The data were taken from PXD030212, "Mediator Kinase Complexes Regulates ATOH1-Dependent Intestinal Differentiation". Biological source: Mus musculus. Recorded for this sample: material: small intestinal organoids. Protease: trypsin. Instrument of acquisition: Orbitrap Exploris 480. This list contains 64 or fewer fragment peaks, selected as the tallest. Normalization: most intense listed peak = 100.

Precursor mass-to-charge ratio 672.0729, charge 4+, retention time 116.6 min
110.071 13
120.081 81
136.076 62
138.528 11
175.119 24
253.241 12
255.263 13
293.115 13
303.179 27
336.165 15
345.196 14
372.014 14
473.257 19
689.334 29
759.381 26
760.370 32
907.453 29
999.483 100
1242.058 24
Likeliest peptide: [+229.1629]-DQQ[+0.9840]SAFYEILNM[+15.9949]PNLNEEQR
How sure: very likely, 85%
Calculated monoisotopic mass: 2684.2591 Da
Precursor error: +1.3 ppm
Cleavages seen: 8 of 19
Protein match: Immunoglobulin G-binding protein A (spa, P38507)
Residues: 103-122
Species: Staphylococcus aureus
Measured neutral mass: 2684.262 Da
Interpreted peaks:
999.48  y8
120.08  Imm-F
136.08  Imm-Y
760.37  b5
689.33  b4
907.45  b6
303.18  y2
175.12  y1
473.26  b2
345.20  b1
293.12  int YE